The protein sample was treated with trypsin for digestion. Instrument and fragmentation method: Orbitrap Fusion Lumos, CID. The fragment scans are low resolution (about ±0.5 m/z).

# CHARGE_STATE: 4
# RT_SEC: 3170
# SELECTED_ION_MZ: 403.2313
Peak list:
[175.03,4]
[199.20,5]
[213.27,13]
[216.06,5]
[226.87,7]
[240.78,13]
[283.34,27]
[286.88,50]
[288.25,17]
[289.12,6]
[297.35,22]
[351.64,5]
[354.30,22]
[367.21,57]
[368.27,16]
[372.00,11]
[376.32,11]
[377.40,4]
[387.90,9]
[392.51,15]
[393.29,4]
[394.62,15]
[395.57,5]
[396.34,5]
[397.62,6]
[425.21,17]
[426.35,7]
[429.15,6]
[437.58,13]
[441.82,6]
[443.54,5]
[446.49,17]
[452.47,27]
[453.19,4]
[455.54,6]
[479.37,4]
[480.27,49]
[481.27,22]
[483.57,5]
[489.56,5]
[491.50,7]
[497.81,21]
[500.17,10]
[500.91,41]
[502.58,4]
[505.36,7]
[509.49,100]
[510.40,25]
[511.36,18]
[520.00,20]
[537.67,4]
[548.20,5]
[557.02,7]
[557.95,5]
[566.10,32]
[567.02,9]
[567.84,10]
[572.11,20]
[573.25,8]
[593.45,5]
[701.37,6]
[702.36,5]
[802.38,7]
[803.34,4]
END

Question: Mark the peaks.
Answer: {"y1": 175.03, "y2": 288.25, "y3": 425.21, "y3 2+": 213.27, "y4 2+": 286.88, "y5": 701.37, "y6": 802.38, "y7 2+": 452.47, "y8 2+": 509.49, "y9 2+": 566.10, "b1": 367.21, "b2": 480.27, "b2 2+": 240.78, "b3 2+": 297.35, "b4 2+": 354.30, "b7 2+": 520.00, "y8-H2O 2+": 500.17, "b1 13C": 368.27, "b2 13C": 481.27, "y6 13C": 803.34}

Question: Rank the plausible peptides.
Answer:
- [TMT6plex]-HILNTTEFHLR (confident)